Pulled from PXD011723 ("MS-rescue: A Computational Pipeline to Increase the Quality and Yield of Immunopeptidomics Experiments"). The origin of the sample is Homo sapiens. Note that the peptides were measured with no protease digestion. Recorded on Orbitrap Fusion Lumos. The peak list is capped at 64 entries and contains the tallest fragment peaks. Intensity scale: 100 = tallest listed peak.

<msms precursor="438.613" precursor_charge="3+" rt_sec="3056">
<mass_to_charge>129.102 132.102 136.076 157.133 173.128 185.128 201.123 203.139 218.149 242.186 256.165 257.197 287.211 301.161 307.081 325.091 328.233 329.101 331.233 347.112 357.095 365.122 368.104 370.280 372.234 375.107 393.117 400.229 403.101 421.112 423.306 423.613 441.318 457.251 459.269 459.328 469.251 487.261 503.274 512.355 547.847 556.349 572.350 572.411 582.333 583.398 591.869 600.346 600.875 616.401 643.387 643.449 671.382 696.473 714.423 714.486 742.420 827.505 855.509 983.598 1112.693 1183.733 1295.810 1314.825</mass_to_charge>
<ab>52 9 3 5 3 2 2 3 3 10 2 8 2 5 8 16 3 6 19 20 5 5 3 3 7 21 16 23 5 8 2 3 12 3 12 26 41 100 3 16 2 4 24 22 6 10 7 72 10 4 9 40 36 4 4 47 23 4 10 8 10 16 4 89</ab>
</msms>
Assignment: RSGVSLAALKKAL
Assignment confidence: 99%
Explained intensity: 63%
Backbone bonds with an ion: 10 of 12
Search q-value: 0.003
Measured neutral mass: 1312.817 Da
Residues whose order the peaks leave open: R1-G3
Explained peaks:
132.10	y1
173.13	internal-SL-CO
185.13	y2-H2O
201.12	internal-SL
203.14	y2
242.19	internal-LK
256.17	internal-LAA
257.20	internal-KK
301.16	b3
328.23	internal-KKA
331.23	y3
370.28	internal-LKK
372.23	a4
400.23	b4
441.32	y4-H2O
459.27	a5
459.33	y4
469.25	b5-H2O
487.26	b5
556.35	b11 2+
572.35	a6
572.41	y5
582.33	b6-H2O
591.87	b12 2+
600.35	b6
643.39	a7
643.45	y6
671.38	b7
714.42	a8
714.49	y7
742.42	b8
827.51	a9
855.51	b9
983.60	b10